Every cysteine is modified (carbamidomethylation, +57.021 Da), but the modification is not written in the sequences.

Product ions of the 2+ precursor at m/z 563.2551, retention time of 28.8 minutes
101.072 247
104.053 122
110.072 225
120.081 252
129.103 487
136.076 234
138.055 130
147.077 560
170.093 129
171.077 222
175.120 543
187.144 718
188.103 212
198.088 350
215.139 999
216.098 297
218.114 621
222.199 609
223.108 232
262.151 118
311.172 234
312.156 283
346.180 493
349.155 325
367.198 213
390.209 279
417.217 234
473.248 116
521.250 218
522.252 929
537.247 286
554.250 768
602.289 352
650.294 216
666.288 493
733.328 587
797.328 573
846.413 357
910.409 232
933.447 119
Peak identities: 175.120: y1; 262.151: y2; 390.209: y3; 537.247: y4; 666.288: y5; 797.328: y6; 910.409: y7; 216.098: b2; 473.248: y4-CH4SO; 602.289: y5-CH4SO; 733.328: y6-CH4SO; 846.413: y7-CH4SO; 933.447: y8-CH4SO; 198.088: b2-H2O; 311.172: b3-H2O; 312.156: b3-NH3; 101.072: a1; 188.103: a2; 554.250: prec-H2O²⁺; 104.053: Imm-M
Best hit: QSLMEM[Oxidation]QSR, more likely than not; QSLM[Oxidation]EMQSR, less likely
The peaks do not settle the modification site.
Source protein: Optineurin (OPTN, Q96CV9)

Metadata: The sample was taken from Homo sapiens. Conditions of this sample: material: bladder tissue; method: LC-MS/MS, Q Exactive HF. Cleavage enzyme: trypsin. Fragmentation method: HCD.